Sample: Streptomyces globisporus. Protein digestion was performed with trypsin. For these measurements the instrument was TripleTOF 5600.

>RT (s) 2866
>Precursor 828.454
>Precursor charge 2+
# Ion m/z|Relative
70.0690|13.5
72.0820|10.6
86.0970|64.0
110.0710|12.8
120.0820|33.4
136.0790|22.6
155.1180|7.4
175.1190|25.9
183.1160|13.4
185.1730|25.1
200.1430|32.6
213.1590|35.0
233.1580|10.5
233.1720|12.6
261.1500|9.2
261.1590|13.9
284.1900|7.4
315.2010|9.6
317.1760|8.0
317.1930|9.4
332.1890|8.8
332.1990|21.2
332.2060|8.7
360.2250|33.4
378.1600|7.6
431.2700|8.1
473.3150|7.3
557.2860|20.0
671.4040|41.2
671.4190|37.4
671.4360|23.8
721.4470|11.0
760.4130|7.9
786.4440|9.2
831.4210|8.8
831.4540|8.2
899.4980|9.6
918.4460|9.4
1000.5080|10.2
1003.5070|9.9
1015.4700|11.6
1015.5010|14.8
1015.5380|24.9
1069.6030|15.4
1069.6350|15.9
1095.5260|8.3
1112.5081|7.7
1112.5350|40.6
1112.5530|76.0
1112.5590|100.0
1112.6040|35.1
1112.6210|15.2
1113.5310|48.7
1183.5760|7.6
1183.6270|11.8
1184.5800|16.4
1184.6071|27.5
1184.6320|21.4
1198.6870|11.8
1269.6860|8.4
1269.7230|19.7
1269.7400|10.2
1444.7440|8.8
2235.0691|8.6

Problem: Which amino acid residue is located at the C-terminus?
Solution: The residue is arginine (R).

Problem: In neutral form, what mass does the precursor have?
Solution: Mass (neutral) 1654.893 Da, computed as (m/z − 1.00728) × 2.

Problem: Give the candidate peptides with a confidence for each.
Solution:
1. LVFLAPPSWEELVR, confident, 99%

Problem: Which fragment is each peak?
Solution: 175.1190 is y1; 831.4210 is y6; 1015.5380 is y8; 1112.5590 is y9; 1183.6270 is y10; 213.1590 is b2; 360.2250 is b3; 473.3150 is b4; 1095.5260 is y9-17; 332.1990 is int. FLA; 72.0820 is Imm-V; 86.0970 is Imm-L/I; 120.0820 is Imm-F

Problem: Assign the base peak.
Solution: Peak m/z 1112.5590 -> y9: the last 9 residues (PPSWEELVR), charge 1+.

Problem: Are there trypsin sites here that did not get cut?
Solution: The peptide contains none.

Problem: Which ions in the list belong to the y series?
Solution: y1, y6, y8, y9 and y10.

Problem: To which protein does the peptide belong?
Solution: Guanylate kinase (gmk, A0ABM9H171), residues 131 to 144.